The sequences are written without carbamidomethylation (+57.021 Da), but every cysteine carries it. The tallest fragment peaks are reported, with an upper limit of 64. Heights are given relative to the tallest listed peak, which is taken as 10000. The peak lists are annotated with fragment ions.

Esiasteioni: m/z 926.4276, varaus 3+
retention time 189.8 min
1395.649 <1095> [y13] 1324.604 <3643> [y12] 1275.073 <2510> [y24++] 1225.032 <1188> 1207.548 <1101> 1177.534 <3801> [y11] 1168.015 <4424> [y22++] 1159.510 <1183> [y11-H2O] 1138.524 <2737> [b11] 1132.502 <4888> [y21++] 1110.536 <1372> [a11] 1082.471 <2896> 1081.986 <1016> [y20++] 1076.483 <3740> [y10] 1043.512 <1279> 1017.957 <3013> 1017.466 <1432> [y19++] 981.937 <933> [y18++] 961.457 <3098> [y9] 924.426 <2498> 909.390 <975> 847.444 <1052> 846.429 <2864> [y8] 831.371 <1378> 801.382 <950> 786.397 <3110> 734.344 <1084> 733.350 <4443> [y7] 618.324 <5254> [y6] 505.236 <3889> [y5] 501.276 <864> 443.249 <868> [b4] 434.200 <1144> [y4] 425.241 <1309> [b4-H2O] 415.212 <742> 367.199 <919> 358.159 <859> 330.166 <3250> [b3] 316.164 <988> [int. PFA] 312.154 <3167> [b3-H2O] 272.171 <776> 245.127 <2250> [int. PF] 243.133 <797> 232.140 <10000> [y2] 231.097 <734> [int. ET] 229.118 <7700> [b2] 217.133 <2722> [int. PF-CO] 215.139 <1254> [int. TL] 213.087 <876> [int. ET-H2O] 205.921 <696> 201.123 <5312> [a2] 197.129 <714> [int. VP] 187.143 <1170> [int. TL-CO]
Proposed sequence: VETLATEADSVPFAFTDDLDIASDGR with a sodium ion in place of a proton (+21.982 Da); the site is not settled, probability 0.90
Source protein: Strictosidine synthase conserved region domain-containing protein (PA1293, Q9I451)
Residues: 131-156
Protein's organism: Pseudomonas aeruginosa

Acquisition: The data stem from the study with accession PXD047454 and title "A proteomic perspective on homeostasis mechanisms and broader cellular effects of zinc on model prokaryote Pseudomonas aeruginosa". Material from Pseudomonas aeruginosa PAO1 was analysed. Cell pellets lysed in HEPES/SDS, benzonase, DTT/iodoacetamide, magnetic bead (SP3-like) clean-up, trypsin digestion; C18 nanoLC 240-min gradient on Q Exactive, DDA top10 and DIA 24 m/z windows. Experimental condition: material: cells; medium: M9 minimal medium; time: 16 h (mid-log phase). Digestion was done with trypsin. Data acquired on Q Exactive.